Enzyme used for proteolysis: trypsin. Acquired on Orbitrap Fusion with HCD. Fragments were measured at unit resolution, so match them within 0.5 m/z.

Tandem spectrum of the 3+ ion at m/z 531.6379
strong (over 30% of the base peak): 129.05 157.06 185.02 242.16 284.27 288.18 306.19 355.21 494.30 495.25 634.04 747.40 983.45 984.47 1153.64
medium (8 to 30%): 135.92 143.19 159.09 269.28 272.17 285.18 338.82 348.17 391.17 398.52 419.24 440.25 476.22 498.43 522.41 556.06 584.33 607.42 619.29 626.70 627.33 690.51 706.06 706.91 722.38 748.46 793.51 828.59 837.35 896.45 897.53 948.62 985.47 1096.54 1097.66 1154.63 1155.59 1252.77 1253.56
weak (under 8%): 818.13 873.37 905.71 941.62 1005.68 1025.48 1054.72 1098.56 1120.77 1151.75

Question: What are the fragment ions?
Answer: y2 +HK (284.27), y4 +PL (494.30), y5 +L (607.42), y6 +W (793.51), y7 +C (896.45), y8 +S (983.45), y9 +L (1096.54), y10 +G (1153.64), y11 +V (1252.77), y11^2 (627.33), b2 +LA (185.02), b3 +G (242.16), b5 +VV (440.25), b7^2 +GL (306.19), y1-H2O (129.05), y4-H2O (476.22), a2 (157.06), imm W (159.09), y4 iso1 (495.25), y8 iso1 (984.47), y9 iso1 (1097.66), y10 iso1 (1154.63)

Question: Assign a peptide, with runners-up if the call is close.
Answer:
1. LAGVVGLSCWLPLHK	secure, 99%

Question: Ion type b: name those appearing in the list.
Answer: b2, b3, b5 and b7.

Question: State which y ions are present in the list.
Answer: y2, y4, y5, y6, y7, y8, y9, y10 and y11.

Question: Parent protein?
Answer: palmitoyl-protein hydrolase (lypla2.S, Q7ZXQ6), residues 139 to 153; it is shared, with other genes numbering 1.

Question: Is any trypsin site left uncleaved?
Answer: No, none.